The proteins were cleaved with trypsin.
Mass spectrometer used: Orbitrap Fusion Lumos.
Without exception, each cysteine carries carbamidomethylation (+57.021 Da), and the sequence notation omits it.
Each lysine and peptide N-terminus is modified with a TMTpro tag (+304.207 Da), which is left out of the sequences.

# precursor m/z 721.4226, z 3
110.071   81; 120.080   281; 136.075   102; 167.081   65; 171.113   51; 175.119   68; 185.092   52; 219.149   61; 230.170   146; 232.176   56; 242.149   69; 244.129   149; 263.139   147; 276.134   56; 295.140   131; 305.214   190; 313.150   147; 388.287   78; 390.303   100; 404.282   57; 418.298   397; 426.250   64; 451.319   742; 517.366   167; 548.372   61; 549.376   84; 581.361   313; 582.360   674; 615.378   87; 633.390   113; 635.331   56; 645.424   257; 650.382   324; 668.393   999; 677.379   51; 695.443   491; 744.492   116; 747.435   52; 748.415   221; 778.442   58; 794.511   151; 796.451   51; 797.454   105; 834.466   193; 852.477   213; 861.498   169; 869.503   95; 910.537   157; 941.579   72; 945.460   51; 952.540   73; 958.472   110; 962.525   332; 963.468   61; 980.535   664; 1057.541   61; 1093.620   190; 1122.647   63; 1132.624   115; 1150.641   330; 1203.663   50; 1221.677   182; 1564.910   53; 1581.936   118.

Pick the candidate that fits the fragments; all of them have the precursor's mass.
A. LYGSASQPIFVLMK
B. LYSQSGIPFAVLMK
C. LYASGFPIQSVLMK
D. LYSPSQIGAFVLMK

Answer: D
b and y ions with a match: 9 for A, 9 for B, 7 for C and 13 for D.

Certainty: near certain
Interpreted peaks: 668.393 is b3; 451.319 is y1; 582.360 is y2; 980.535 is b6; 695.443 is y3; 418.298 is b1; 962.525 is b6-H2O; 1150.641 is b8; 650.382 is b3-H2O; 581.361 is b2; 120.080 is Imm-F; 852.477 is b5; 834.466 is b5-H2O; 305.214 is tag ion; 1093.620 is b7; 1221.677 is b9; 794.511 is y4; 313.150 is internal PSQ; 295.140 is internal PSQ-H2O; 1132.624 is b8-H2O; 136.075 is Imm-Y; 390.303 is a1; 952.540 is a6; 941.579 is y5; 242.149 is internal QI; 167.081 is internal SP-H2O; 1122.647 is a8; 276.134 is internal GAF; 747.435 is b4-H2O; 185.092 is internal SP; 171.113 is internal IG; 1203.663 is b9-H2O